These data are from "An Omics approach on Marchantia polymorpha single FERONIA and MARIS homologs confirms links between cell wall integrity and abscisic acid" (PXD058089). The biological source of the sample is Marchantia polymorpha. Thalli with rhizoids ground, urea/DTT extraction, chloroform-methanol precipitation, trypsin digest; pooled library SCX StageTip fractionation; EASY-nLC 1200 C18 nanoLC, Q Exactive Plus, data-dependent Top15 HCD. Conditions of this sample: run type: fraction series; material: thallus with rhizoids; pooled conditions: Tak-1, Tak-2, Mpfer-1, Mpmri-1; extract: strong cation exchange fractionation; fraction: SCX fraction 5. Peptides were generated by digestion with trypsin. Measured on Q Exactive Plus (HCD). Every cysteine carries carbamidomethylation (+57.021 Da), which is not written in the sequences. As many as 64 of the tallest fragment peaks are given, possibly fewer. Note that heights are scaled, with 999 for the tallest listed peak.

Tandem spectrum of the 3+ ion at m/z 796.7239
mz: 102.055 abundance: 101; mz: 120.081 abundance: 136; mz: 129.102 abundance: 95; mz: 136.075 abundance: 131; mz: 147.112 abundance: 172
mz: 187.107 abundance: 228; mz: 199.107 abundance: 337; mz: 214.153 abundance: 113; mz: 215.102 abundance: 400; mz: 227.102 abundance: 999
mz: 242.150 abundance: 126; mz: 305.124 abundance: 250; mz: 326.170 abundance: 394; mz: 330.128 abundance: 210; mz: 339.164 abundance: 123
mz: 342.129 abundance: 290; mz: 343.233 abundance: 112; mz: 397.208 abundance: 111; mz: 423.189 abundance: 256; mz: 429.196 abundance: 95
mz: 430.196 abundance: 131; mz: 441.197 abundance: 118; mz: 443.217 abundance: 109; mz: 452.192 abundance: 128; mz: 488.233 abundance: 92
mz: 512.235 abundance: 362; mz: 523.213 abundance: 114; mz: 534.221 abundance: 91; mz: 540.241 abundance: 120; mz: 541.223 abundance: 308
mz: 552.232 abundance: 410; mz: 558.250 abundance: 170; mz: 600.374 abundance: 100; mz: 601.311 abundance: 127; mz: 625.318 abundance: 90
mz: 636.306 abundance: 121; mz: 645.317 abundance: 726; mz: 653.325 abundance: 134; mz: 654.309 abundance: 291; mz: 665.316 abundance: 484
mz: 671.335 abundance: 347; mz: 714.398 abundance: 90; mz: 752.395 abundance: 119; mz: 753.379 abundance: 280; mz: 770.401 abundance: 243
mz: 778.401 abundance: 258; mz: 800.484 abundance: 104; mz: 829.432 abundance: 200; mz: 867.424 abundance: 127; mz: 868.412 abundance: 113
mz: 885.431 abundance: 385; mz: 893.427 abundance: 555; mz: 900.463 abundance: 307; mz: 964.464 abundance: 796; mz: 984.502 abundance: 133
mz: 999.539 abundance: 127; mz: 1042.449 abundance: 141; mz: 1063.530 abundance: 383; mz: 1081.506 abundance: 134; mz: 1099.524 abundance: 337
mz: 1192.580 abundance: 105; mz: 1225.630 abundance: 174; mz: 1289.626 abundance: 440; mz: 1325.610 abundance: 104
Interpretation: QLNSDLVDVDPEVADIIEM(ox)EK (99%)
Modifications: oxidation on M19 | Calculated mass: 2387.1414 Da | Mass error: +3.5 ppm | Intensity explained: 89% | Bond coverage: 16 of 20 | Source protein: Serine hydroxymethyltransferase (AXG93_3384s1220, A0A176WEH5) | Protein positions: 57-77 | Taxon: Marchantia polymorpha | Measured neutral mass: 2387.150 Da | Order not shown by the fragments: Q1-L2, N3-D5, M19-E20
What each peak is:
- 102.055: Imm-E
- 129.102: y1-H2O
- 147.112: y1
- 187.107: int. VD-CO
- 199.107: int. PE-CO
- 214.153: a2
- 215.102: int. VD
- 227.102: int. PE
- 242.150: b2
- 326.170: int. PEV
- 330.128: int. DVD
- 339.164: b3-NH3
- 342.129: int. DPE
- 397.208: int. PEVA
- 423.189: y3
- 429.196: int. VDVD
- 430.196: int. LNSD
- 441.197: int. VDPE
- 488.233: y4-CH4SO
- 512.235: int. PEVAD
- 534.221: y4-H2O
- 540.241: b5-H2O
- 541.223: b5-NH3
- 552.232: y4
- 558.250: b5
- 625.318: int. PEVADI
- 636.306: y11-H2O++
- 645.317: y11++
- 653.325: b6-H2O
- 654.309: b6-NH3
- 665.316: y5
- 671.335: b6
- 714.398: y6-CH4SO
- 752.395: b7-H2O
- 753.379: b7-NH3
- 770.401: b7
- 778.401: y6
- 829.432: y7-CH4SO
- 867.424: b8-H2O
- 885.431: b8
- 893.427: y7
- 900.463: y8-CH4SO
- 964.464: y8
- 984.502: b9
- 999.539: y9-CH4SO
- 1063.530: y9
- 1081.506: b10-H2O
- 1099.524: b10
- 1192.580: y10
- 1225.630: y11-CH4SO
- 1289.626: y11
- 1325.610: b12